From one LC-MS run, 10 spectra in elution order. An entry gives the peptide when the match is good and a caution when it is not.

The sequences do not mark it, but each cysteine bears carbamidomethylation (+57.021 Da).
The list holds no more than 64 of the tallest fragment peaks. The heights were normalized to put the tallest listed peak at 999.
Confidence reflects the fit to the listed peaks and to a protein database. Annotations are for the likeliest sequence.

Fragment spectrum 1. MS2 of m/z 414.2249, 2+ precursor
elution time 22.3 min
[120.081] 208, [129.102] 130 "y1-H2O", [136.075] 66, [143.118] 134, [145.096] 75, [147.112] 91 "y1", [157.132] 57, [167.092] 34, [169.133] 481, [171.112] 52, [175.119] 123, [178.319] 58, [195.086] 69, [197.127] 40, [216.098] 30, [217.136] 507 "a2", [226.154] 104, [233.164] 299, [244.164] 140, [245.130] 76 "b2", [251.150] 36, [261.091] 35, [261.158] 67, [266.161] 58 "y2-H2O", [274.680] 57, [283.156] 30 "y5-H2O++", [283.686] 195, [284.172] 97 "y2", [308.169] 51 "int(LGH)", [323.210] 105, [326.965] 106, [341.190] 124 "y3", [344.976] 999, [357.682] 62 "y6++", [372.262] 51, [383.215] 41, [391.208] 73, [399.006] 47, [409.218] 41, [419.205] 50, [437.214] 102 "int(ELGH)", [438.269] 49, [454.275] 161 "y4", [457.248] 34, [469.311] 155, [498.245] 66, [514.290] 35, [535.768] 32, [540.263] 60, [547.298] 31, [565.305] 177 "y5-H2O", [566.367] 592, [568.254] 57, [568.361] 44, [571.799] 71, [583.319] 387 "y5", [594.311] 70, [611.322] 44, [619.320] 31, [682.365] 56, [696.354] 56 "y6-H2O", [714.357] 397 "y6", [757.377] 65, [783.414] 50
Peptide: LMELGHK (prob. 0.40); MLELGHK (prob. 0.35); something unlisted (prob. 0.25)

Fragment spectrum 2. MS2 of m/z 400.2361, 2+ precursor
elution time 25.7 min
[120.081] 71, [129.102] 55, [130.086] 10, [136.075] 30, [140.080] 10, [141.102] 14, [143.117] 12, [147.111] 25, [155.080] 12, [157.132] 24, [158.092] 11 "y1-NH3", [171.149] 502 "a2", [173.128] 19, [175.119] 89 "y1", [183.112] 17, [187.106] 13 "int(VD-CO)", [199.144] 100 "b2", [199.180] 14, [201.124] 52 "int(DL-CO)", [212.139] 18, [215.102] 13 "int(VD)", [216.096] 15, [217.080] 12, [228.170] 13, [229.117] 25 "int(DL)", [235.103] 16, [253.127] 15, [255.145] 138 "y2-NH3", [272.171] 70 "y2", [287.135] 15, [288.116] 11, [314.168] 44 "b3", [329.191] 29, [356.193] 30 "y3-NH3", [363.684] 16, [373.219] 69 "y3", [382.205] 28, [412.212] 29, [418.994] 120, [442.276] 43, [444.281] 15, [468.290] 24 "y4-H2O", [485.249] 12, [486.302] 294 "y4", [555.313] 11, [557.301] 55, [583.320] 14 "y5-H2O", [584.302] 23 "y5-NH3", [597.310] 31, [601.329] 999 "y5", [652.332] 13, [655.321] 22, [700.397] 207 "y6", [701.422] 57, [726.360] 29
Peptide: VVDLTPR (prob. 0.99)
Monoisotopic mass: 798.4600 Da
Protein's organism: Homo sapiens

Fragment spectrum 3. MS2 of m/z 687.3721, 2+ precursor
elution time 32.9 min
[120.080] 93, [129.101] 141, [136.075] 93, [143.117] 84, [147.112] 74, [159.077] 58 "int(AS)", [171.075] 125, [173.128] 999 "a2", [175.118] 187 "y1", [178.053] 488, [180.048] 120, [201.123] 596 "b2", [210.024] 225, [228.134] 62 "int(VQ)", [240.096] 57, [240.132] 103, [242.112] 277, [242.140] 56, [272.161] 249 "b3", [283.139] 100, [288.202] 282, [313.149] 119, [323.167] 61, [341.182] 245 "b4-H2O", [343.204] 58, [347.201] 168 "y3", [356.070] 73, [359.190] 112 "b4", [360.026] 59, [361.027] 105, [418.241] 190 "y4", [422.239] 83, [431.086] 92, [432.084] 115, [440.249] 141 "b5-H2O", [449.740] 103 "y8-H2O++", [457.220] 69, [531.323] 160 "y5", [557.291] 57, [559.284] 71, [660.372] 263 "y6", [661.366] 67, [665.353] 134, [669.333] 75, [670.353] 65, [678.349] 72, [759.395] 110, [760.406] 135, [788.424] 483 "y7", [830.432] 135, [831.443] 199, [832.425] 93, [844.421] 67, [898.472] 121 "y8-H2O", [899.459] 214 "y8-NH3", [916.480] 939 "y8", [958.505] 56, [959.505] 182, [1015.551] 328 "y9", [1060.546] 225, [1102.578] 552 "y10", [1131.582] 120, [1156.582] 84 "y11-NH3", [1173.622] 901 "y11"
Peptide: TVASVQQELAATR (prob. 0.99)
Monoisotopic mass: 1372.7310 Da

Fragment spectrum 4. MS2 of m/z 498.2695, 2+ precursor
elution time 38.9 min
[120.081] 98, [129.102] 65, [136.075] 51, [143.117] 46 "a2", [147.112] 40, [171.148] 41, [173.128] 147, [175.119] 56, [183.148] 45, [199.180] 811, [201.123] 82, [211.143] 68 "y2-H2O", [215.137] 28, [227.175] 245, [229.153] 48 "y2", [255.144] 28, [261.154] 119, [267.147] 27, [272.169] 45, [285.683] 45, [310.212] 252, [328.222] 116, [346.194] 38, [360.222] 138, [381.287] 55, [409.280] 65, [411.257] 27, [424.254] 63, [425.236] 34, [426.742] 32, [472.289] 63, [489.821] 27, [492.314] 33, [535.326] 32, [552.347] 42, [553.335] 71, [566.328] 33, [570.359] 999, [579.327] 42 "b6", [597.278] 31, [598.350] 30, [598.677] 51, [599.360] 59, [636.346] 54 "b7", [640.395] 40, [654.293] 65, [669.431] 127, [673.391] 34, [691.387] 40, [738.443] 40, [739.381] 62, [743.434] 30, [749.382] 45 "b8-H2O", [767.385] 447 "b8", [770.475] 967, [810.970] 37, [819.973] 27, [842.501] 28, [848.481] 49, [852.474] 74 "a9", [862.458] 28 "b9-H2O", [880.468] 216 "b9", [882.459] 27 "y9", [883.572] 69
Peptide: LGLSHAGMLP (prob. 0.90)
Monoisotopic mass: 994.5270 Da
Likely co-fragmented peptide: LITVPIVNK, charge 2, m/z 498.82; its peaks: 147.112 (y1); 227.175 (b2); 261.154 (y2); 328.222 (b3); 360.222 (y3); 570.359 (y5); 669.431 (y6); 770.475 (y7)

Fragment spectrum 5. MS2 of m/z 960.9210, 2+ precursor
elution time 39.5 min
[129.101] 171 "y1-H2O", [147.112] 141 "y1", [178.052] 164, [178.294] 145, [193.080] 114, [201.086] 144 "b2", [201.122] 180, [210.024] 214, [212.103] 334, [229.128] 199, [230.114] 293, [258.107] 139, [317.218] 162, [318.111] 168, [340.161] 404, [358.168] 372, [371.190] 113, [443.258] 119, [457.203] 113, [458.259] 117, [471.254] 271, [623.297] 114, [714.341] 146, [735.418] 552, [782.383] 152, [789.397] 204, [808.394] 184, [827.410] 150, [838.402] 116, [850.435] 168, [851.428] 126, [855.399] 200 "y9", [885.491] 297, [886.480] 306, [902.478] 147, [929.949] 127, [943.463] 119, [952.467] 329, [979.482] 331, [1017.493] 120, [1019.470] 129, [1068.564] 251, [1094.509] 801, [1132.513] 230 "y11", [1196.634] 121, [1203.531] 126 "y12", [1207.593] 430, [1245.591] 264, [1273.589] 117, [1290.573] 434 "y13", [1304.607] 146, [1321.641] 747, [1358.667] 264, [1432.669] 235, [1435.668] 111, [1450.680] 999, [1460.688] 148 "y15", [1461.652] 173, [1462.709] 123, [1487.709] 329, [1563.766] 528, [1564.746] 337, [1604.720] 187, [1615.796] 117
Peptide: AEMEGISANYSGAGFTGMK (prob. 0.90)
Monoisotopic mass: 1919.8393 Da

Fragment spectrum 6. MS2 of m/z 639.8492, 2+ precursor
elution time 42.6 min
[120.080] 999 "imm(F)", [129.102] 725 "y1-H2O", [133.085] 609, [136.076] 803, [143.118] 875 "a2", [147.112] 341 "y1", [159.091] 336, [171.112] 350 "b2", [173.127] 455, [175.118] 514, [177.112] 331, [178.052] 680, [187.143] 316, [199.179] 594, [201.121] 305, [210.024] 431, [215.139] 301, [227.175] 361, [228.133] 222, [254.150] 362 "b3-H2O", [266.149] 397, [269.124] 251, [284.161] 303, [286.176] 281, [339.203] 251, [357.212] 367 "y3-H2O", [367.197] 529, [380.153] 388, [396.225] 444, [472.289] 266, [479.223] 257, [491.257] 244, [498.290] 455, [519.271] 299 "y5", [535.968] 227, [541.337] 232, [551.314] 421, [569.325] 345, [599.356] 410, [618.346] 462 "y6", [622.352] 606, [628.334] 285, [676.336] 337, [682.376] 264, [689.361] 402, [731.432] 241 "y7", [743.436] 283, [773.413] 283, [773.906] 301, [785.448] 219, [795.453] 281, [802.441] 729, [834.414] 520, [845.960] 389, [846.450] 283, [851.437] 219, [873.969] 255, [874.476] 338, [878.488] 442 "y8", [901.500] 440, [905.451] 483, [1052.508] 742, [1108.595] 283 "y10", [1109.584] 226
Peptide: GITEFIVSGEVK (prob. 0.99)
Monoisotopic mass: 1277.6867 Da

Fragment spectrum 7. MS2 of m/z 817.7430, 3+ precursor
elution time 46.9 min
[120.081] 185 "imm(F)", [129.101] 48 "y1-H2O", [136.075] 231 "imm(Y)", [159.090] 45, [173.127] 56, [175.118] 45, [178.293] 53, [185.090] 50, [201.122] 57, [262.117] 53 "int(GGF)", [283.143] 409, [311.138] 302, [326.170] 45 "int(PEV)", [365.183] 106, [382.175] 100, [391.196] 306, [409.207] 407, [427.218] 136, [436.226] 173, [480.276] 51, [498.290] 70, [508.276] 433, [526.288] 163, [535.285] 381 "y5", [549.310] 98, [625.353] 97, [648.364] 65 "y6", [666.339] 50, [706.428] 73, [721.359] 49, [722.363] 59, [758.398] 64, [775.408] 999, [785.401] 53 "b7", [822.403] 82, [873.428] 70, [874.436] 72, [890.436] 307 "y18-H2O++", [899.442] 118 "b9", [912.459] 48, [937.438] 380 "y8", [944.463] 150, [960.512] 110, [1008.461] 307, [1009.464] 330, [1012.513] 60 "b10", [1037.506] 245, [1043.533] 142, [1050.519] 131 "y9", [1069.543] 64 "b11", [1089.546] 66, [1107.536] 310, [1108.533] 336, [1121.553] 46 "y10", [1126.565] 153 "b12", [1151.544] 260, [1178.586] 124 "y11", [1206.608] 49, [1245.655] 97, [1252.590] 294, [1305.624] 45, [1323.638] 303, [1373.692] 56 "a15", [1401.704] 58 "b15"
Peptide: TARPEVMGGLGGFGALCEIPAGYK (prob. 0.90)
Monoisotopic mass: 2450.2086 Da

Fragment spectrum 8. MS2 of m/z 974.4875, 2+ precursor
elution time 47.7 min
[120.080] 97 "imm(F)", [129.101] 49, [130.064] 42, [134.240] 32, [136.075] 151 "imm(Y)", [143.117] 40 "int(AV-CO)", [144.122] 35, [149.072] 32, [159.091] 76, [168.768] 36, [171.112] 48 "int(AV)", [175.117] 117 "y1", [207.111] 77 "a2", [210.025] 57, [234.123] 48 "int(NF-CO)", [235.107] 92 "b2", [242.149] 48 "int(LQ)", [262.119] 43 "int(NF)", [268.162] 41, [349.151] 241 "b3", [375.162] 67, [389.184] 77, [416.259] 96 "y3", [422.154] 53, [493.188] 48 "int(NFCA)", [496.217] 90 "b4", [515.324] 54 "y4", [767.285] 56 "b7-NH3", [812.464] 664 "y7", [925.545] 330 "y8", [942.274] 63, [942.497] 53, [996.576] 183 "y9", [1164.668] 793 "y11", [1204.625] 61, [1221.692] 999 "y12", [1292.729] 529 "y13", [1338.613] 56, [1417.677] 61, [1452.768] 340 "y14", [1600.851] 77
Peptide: AYNFCAGPAALPEAVLQR (prob. 0.99)
Monoisotopic mass: 1946.9673 Da

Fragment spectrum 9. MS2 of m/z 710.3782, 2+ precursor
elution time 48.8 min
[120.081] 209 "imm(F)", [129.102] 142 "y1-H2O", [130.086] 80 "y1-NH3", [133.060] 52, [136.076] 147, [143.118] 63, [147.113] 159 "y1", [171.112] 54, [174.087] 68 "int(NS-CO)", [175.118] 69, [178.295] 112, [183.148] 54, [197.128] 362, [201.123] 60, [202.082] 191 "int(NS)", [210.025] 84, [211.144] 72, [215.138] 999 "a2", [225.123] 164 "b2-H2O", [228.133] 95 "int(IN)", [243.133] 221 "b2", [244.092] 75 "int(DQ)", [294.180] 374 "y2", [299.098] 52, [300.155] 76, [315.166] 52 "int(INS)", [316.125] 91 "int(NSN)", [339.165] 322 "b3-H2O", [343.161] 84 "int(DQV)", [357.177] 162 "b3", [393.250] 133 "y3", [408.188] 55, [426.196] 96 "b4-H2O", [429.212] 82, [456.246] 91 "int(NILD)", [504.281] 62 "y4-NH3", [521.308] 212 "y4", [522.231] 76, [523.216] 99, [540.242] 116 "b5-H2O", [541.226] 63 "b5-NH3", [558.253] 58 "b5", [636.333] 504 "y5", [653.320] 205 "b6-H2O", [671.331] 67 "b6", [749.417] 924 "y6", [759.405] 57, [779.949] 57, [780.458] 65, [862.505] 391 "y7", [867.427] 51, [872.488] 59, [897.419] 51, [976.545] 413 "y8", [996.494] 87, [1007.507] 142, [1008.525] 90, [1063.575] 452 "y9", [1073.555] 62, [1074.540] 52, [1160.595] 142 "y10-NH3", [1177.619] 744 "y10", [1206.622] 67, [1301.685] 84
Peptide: EINSNILDQVFK (prob. 0.99)
Monoisotopic mass: 1418.7405 Da

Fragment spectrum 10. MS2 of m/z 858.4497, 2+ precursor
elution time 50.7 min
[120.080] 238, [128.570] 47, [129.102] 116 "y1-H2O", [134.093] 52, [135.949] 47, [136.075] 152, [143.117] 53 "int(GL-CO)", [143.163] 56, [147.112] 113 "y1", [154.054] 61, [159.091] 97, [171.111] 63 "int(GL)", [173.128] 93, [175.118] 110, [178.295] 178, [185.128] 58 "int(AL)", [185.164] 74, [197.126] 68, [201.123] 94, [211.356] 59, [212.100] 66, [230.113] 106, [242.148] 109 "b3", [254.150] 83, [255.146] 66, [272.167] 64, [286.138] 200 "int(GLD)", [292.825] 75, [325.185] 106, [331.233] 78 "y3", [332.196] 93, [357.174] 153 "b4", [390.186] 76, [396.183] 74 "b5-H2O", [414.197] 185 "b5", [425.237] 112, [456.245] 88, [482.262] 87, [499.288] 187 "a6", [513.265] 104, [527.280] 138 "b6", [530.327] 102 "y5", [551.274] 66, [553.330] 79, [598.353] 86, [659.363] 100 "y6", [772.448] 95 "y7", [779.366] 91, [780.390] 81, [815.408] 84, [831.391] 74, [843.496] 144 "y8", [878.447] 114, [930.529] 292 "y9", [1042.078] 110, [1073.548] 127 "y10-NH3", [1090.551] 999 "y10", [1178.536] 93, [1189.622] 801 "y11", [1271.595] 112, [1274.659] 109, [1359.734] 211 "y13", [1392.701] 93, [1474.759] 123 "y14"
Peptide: AGLDGLVCSALEAQALK (prob. 0.99)
Monoisotopic mass: 1714.8924 Da

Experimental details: Peptides were generated by digestion with trypsin. Instrument used: LTQ Orbitrap Elite. Fragmentation used: HCD.